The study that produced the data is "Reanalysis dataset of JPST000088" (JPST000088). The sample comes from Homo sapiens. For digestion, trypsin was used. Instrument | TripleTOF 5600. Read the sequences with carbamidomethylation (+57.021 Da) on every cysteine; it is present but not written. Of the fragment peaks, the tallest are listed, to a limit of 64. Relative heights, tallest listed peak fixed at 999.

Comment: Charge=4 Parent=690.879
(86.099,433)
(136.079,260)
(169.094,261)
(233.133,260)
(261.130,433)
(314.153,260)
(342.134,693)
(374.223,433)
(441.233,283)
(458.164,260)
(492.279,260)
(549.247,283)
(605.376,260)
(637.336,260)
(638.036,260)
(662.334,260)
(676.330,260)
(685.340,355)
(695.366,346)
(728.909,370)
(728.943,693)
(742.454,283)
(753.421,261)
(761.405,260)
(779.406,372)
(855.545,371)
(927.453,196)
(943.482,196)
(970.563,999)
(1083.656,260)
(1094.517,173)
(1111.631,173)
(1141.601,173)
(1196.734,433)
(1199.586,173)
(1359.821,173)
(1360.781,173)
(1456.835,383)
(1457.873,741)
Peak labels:
605.376  y5
742.454  y6 +H
855.545  y7 +L
970.563  y8 +D
1083.656  y9 +L
1196.734  y10 +L
1456.835  y12 +PY
728.909  y12 2+
779.406  b8
761.405  b8-H2O
342.134  PDE internal
86.099  L/I immonium
136.079  Y immonium
Top hit: SGTAYSLVAPDEIPYLLDLHLFLGR
Certainty: 60%
Alternatives: something else (confidence 40%)
Measured neutral mass: 2759.487 Da